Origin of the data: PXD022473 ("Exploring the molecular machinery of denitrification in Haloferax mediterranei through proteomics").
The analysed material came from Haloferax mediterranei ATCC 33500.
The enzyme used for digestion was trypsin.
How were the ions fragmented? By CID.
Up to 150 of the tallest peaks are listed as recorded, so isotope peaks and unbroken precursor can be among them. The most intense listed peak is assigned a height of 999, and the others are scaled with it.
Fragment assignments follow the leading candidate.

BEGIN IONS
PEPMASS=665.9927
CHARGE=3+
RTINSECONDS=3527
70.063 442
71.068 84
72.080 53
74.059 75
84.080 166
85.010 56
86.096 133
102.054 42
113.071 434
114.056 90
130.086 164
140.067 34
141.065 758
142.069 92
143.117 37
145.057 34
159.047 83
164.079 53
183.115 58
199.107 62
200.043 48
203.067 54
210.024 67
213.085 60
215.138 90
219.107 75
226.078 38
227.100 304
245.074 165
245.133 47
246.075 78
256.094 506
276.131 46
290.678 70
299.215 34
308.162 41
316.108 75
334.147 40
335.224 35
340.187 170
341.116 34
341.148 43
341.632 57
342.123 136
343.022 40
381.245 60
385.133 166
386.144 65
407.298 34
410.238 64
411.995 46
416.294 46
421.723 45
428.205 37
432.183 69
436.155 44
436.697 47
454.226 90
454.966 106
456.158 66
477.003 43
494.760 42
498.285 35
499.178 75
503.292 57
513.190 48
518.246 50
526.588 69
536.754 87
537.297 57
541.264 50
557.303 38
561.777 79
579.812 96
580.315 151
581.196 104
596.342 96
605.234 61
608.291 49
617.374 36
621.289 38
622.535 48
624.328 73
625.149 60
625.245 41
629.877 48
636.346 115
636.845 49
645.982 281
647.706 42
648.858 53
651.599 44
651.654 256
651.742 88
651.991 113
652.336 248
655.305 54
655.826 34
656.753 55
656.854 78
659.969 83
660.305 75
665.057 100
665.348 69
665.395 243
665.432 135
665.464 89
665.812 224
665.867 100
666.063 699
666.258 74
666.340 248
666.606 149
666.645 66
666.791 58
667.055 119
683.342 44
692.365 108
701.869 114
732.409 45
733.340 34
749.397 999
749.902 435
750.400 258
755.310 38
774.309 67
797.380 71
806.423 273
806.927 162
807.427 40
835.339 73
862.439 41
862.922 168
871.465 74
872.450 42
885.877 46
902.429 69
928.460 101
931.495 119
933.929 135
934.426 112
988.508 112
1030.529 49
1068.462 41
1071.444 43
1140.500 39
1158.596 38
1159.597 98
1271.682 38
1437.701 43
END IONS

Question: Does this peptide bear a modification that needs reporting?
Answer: Yes, as follows: carbamylation on the N-terminus.

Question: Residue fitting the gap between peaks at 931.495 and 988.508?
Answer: The gap is 57.013, which matches glycine (G), residue mass 57.021.

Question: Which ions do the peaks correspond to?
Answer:
m/z 416.294: y3 +IKR
m/z 931.495: y8
m/z 988.508: y9 +G
m/z 494.760: y9^2+
m/z 1158.596: y11 +GL
m/z 579.812: y11^2+
m/z 1271.682: y12 +I
m/z 636.346: y12^2+
m/z 749.397: y14^2+ +PE
m/z 806.423: y15^2+ +N
m/z 928.460: y17^2+ +DE
m/z 141.065: b1 +(carb)-P
m/z 256.094: b2 +D
m/z 385.133: b3 +E
m/z 499.178: b4 +N
m/z 421.723: y7-18^2+
m/z 692.365: y13-17^2+
m/z 862.439: y16-17^2+
m/z 902.429: b17-18^2+
m/z 113.071: a1
m/z 340.187: int PEI
m/z 341.148: int ENP
m/z 70.063: Imm-P
m/z 84.080: Imm-K-17
m/z 86.096: Imm-L/I
m/z 102.054: Imm-E
m/z 142.069: b1 isotope
m/z 636.845: y12^2+ isotope
m/z 749.902: y14^2+ isotope
m/z 750.400: y14^2+ 2nd isotope
m/z 806.927: y15^2+ isotope
m/z 807.427: y15^2+ 2nd isotope

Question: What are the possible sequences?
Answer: (carb)-PDENPEIGLGAEDAEIKR
Conf.: 0.85
Other possibilities: something else (0.15)